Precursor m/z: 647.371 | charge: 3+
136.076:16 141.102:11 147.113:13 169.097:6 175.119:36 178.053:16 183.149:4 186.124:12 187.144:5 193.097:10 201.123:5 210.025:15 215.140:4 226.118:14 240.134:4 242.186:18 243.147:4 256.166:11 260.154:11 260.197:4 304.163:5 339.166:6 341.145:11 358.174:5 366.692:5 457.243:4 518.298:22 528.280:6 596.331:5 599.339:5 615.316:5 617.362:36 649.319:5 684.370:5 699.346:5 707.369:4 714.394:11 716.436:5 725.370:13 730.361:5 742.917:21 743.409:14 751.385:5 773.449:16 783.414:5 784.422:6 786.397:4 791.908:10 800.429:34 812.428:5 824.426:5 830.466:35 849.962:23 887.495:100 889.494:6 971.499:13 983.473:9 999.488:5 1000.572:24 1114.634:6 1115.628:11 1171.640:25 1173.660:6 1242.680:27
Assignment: IKVNGK(cm)AGNLGGGVVTIER (fair)
Ions assigned: {"y1": 175.12, "y2": 304.16, "y4": 518.30, "y5": 617.36, "y6": 716.44, "y7": 773.45, "y8": 830.47, "y9": 887.50, "y10": 1000.57, "y11": 1114.63, "y12": 1171.64, "y13": 1242.68, "y15 2+": 743.41, "y16 2+": 800.43, "y17 2+": 849.96, "b2": 242.19, "y16-NH3 2+": 791.91, "internal-TI-CO": 187.14, "internal-VT": 201.12, "internal-TI": 215.14, "internal-GVV": 256.17, "internal-NGK(cm)": 358.17, "internal-VNGK(cm)": 457.24}

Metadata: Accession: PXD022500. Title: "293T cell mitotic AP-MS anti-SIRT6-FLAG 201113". Material from Homo sapiens was analysed. The study asks how SIRT6 and the anaphase-promoting complex (APC/C) regulate each other during mitosis. HEK293T cells stably expressing FLAG-tagged SIRT6 or an empty vector were arrested in mitosis with paclitaxel, and anti-FLAG immunoprecipitates were analysed by affinity purification mass spectrometry to find SIRT6 interaction partners. Sample details: strain: HEK293T; material: cells; treatment: paclitaxel (mitotic arrest); time: mitosis; medium: DMEM with 10% fetal bovine serum; extract: anti-FLAG immunoprecipitation, in-gel digest. Enzymatic digestion was performed using trypsin. Fragmentation was carried out by HCD, with Q Exactive HF as the instrument.